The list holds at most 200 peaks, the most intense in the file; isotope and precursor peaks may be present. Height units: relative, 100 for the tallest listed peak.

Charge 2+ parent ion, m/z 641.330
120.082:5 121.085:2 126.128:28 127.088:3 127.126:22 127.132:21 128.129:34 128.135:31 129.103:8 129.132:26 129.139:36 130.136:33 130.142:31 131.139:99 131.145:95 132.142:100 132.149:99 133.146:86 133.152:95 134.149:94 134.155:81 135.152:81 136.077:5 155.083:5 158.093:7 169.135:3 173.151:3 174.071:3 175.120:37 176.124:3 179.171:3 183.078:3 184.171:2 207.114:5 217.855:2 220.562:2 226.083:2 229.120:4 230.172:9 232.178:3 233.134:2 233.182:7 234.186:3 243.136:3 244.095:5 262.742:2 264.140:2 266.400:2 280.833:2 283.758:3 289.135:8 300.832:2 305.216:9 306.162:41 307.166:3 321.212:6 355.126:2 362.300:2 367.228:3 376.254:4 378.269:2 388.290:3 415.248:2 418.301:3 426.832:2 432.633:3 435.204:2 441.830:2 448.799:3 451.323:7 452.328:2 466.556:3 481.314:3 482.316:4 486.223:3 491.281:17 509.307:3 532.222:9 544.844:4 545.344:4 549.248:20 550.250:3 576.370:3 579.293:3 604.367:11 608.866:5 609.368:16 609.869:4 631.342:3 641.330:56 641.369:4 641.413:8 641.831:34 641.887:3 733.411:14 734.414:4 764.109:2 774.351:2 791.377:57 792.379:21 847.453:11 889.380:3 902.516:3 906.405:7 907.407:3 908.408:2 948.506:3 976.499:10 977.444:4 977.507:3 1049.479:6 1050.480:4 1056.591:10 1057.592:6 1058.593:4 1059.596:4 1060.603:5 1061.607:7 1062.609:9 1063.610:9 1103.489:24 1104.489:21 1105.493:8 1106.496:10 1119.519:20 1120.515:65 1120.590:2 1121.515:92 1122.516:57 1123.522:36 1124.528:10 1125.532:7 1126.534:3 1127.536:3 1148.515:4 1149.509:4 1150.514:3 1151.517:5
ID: [+304.2071]-ADLENEMR - 99%
Elemental formula: C46[13C]7H89N13[15N]2O19S | Share of listed intensity explained: 69% | Cleavages seen: 7 of 7 | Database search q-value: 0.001 | Protein: GTP-binding protein 4 (Gtpbp4, Q99ME9) | Protein positions: 518-525 | Neutral mass: 1280.645 Da | Stretches of unproven order: none
Explained peaks: 126.128 = reporter | 127.126 = reporter | 127.132 = reporter | 128.129 = reporter | 128.135 = reporter | 129.132 = reporter | 129.139 = reporter | 130.136 = reporter | 130.142 = reporter | 131.139 = reporter | 131.145 = reporter | 132.142 = reporter | 132.149 = reporter | 133.146 = reporter | 133.152 = reporter | 134.149 = reporter | 134.155 = reporter | 135.152 = reporter | 158.093 = y(1)-17 | 175.120 = y(1) | 176.124 = y(1) isotope | 289.135 = y(2)-17 | 305.216 = cleaved tag | 306.162 = y(2) | 307.166 = y(2) isotope | 376.254 = b(1) | 435.204 = y(3) | 486.223 = int LENE | 491.281 = b(2) | 532.222 = y(4)-17 | 549.248 = y(4) | 550.250 = y(4) isotope | 576.370 = a(3) | 604.367 = b(3) | 641.330 = prec^2 | 641.831 = prec^2 isotope | 733.411 = b(4) | 734.414 = b(4) isotope | 774.351 = y(6)-17 | 791.377 = y(6) | 792.379 = y(6) isotope | 847.453 = b(5) | 889.380 = y(7)-17 | 906.405 = y(7) | 907.407 = y(7) isotope | 908.408 = y(7) 2nd isotope | 948.506 = a(6) | 976.499 = b(6) | 977.507 = b(6) isotope

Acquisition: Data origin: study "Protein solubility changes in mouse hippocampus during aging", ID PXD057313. This sample is of Mus musculus origin. The study examines how protein solubility changes in the mouse hippocampus during aging, profiling soluble and insoluble protein fractions. Samples from different ages and fractions were labelled with 18-plex TMT, pooled, and fractionated by basic pH reverse phase chromatography, so each run holds all conditions. Recorded for this sample: run type: fraction series; material: hippocampus; fraction: 14. Enzyme: trypsin. The peptide ions were fragmented by HCD; the mass spectrometer was Orbitrap Exploris 480.